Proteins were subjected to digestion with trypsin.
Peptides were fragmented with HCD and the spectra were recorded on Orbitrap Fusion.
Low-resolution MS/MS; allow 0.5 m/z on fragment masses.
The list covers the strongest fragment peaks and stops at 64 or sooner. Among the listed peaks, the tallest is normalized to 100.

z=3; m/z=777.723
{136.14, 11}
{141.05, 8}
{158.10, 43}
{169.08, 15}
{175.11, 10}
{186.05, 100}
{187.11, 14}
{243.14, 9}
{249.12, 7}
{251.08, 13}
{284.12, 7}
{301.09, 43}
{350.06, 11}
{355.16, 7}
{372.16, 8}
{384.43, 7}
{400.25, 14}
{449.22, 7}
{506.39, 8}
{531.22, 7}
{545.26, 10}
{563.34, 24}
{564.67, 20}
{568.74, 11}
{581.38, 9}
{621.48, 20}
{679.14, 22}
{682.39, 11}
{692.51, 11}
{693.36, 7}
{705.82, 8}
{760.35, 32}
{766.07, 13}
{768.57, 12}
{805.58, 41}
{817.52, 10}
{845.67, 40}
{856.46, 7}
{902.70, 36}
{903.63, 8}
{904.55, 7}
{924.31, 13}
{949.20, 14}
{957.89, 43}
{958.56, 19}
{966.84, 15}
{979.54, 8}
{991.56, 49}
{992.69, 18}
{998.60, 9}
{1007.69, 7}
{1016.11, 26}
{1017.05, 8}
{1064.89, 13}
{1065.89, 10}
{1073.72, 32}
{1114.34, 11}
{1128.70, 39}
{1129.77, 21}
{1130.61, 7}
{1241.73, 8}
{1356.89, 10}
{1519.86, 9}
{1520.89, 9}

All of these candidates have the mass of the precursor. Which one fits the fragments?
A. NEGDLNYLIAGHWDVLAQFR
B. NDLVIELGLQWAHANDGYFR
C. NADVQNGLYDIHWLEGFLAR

NADVQNGLYDIHWLEGFLAR, labeled C.

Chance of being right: 99%
Fragment assignments:
- y1+, 175.11
- y4+, 506.39
- y5+, 563.34
- y6+, 692.51
- y7+, 805.58
- y8+, 991.56
- y9+, 1128.70
- y10+, 1241.73
- y10++, 621.48
- y11++, 679.14
- y12+, 1519.86
- y12++, 760.35
- y14++, 845.67
- y15++, 902.70
- y16++, 966.84
- y17++, 1016.11
- y18++, 1073.72
- b2+, 186.05
- b3+, 301.09
- b4+, 400.25
- b2-NH3+, 169.08
- b3-NH3+, 284.12
- b7-NH3+, 682.39
- a2+, 158.10
- a4+, 372.16
- y13+++ or y5-H2O+, 545.26
- imm(Y), 136.14
- y8+ iso1, 992.69
- y9+ iso1, 1129.77
- y12+ iso1, 1520.89